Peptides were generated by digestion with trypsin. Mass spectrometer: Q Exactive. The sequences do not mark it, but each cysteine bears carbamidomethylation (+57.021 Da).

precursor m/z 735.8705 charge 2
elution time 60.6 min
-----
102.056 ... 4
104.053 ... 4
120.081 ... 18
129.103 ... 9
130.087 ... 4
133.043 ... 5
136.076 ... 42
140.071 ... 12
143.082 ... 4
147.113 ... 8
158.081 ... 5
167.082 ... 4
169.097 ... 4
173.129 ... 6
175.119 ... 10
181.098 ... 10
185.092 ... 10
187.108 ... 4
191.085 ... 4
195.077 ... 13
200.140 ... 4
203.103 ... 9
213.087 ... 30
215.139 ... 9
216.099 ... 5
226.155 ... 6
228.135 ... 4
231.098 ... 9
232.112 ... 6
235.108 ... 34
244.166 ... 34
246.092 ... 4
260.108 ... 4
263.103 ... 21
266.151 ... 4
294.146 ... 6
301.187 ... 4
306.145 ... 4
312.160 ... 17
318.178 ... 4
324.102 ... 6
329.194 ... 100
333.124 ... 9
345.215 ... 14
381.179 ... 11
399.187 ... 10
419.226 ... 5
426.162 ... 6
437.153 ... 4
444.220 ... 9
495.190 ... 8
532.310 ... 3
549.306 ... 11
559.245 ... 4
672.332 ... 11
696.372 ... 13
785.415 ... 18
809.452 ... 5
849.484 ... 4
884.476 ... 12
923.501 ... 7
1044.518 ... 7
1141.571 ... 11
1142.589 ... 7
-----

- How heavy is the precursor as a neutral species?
  Subtract 1.00728 from the m/z and multiply the result by 2: 1469.726 Da.

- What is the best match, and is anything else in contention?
  ETVSMNLFGFTPK, 99%

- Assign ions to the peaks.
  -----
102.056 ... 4 a1
104.053 ... 4 imm(M)
120.081 ... 18 imm(F)
129.103 ... 9 y1-18
130.087 ... 4 y1-17
133.043 ... 5 none
136.076 ... 42 none
140.071 ... 12 none
143.082 ... 4 none
147.113 ... 8 y1
158.081 ... 5 none
167.082 ... 4 none
169.097 ... 4 none
173.129 ... 6 none
175.119 ... 10 none
181.098 ... 10 none
185.092 ... 10 none
187.108 ... 4 none
191.085 ... 4 none
195.077 ... 13 none
200.140 ... 4 none
203.103 ... 9 a2
213.087 ... 30 b2-18
215.139 ... 9 none
216.099 ... 5 none
226.155 ... 6 y2-18
228.135 ... 4 none
231.098 ... 9 b2
232.112 ... 6 none
235.108 ... 34 none
244.166 ... 34 y2
246.092 ... 4 none
260.108 ... 4 none
263.103 ... 21 none
266.151 ... 4 none
294.146 ... 6 none
301.187 ... 4 none
306.145 ... 4 int(GFT)
312.160 ... 17 b3-18
318.178 ... 4 none
324.102 ... 6 none
329.194 ... 100 none
333.124 ... 9 int(SMN)
345.215 ... 14 y3
381.179 ... 11 none
399.187 ... 10 b4-18
419.226 ... 5 none
426.162 ... 6 none
437.153 ... 4 none
444.220 ... 9 none
495.190 ... 8 none
532.310 ... 3 none
549.306 ... 11 y5
559.245 ... 4 none
672.332 ... 11 none
696.372 ... 13 y6
785.415 ... 18 none
809.452 ... 5 y7
849.484 ... 4 none
884.476 ... 12 none
923.501 ... 7 y8
1044.518 ... 7 none
1141.571 ... 11 y10
1142.589 ... 7 none
-----
Probable co-eluting peptide: DFYCVILDDPGR/2 at m/z 735.34, with 175.119: y1 | 263.103: b2 | 329.194: y3 | 444.220: y4 | 559.245: y5 | 672.332: y6 | 785.415: y7 | 1044.518: y9